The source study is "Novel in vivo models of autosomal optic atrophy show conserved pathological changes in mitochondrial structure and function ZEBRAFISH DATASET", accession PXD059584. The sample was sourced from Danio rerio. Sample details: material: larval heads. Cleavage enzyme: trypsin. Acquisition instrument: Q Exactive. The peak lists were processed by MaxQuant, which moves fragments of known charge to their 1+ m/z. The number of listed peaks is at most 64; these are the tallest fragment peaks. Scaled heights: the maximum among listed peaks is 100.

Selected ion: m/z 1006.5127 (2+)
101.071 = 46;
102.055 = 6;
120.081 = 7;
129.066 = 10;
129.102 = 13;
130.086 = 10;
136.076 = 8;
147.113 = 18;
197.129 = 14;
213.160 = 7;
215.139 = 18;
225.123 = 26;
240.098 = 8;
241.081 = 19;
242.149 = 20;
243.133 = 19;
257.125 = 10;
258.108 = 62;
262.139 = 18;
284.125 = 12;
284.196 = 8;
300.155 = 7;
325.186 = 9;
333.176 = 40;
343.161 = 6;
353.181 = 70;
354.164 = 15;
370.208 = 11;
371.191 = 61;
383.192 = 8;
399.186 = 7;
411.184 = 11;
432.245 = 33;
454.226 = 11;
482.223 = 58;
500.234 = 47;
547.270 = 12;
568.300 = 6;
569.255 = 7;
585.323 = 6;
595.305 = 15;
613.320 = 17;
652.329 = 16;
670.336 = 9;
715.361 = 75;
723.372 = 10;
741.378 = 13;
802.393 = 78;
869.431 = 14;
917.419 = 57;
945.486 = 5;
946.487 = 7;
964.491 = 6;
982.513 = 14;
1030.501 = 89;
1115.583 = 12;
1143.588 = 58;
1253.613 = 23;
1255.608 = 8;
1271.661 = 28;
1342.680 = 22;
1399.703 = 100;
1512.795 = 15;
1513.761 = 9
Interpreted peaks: y14 1399.703, y10 1030.501, y8 802.393, y7 715.361, b3-H2O 353.181, QE internal 258.108, b3 371.191, b4-H2O 482.223, y11 1143.588, y9 917.419, b4 500.234, imm(Q) 101.071, y3 333.176, y4 432.245, b2-H2O 225.123, y13 1342.680, LQ internal 242.149, b2 243.133, y1 147.113, a2 215.139, y2 262.139, b5 613.320, b6-H2O 652.329, y15 1512.795, b5-H2O 595.305, b3-NH3 354.164, b8 869.431, b9 982.513, y1-H2O 129.102, b7 741.378, y5 547.270, PAD internal 284.125, LGAQ internal 370.208, PADVA internal 454.226, y1-NH3 130.086, GAQ internal 257.125, GA internal 129.066, b7-H2O 723.372, b6 670.336, QE-H2O internal 240.098, PADV internal 383.192, ELG internal 300.155, PADVAD internal 569.255, a5 585.323, a1 102.055
ID: ELQELGAQILDSPADVADK
Probability: 99%
PTMs: none | Elemental formula: C86H142N22O33 | Calculated mass: 2011.0110 Da | Error: -0.1 ppm | Matched intensity: 86% | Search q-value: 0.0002 | From protein: 3-hydroxyisobutyrate dehydrogenase (hibadhb, Q7SXJ4) | Protein's organism: Danio rerio | Observed mass: 2011.011 Da | Order not fixed by the main ion series: E1-L2, P13-A14